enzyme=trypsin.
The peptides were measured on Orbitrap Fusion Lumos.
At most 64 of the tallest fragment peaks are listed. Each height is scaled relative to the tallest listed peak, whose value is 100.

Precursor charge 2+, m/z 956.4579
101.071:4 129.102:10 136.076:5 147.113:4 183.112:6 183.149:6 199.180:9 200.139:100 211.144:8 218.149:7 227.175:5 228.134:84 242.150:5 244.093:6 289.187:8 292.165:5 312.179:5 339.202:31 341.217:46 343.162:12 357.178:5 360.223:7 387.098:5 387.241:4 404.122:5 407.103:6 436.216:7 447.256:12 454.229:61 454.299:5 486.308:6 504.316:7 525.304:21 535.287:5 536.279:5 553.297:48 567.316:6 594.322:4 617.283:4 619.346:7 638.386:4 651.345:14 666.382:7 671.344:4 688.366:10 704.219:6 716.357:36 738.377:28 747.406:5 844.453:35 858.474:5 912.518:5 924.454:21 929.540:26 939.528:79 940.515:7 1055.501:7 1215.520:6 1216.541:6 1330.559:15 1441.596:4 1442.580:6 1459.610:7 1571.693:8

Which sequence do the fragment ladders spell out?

With a charge of 2+, the precursor at m/z 956.4579 amounts to 1910.901 Da as a neutral molecule.

y series, read from the C-terminus, starting from water plus a proton (19.018):
y1 147.113: +128.095 = K
y2 218.149: +71.036 = A
y3 289.187: +71.038 = A
y4 360.223: +71.036 = A
y5 447.256: +87.033 = S
y6 594.322: +147.066 = F
y7 651.345: +57.023 = G
y8 738.377: +87.032 = S
y9 924.454: +186.077 = W
y10 1055.501: +131.047 = M
y11 1215.520: +160.019 = C(+57.02)
y12 1330.559: +115.039 = D
y14 1571.693: +241.134 = a gap that fits L/I + Q (order open)
Going from the last y ion to the whole peptide (MH+): 340.22 = an unread stretch

The b series is read from the N-terminus and starts from a proton (1.007):
b2 228.134: +227.127 = a gap that fits A + R, or L/I + N, or Q + V (order open)
b3 341.217: +113.083 = L/I
b4 454.299: +113.082 = L/I

From b 454.299, y 1330.559 and the neutral mass: 128.06 = Q

Partial sequence: <gap 227.127>LLQDC[Carbamidomethyl]MWSGFSAAAK. Leu and Ile weigh the same, so both are written L.

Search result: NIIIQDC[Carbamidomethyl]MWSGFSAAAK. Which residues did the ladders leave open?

NI accounts for the 227.127 gap (calc. 227.127).
Peptide mass: 1910.902 Da (calculated).

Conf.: 99%
Annotation: 101.071: imm Q | 129.102: y1-H2O | 147.113: y1 | 199.180: II-CO internal | 200.139: a2 | 218.149: y2 | 227.175: II internal | 228.134: b2 | 242.150: IQ internal | 244.093: QD internal | 289.187: y3 | 341.217: b3 | 357.178: IQD internal | 360.223: y4 | 404.122: QDC[Carbamidomethyl] internal | 407.103: DC[Carbamidomethyl]M internal | 447.256: y5 | 454.299: b4 | 594.322: y6 | 651.345: y7 | 738.377: y8 | 924.454: y9 | 1055.501: y10 | 1215.520: y11 | 1330.559: y12 | 1441.596: y13-NH3 | 1571.693: y14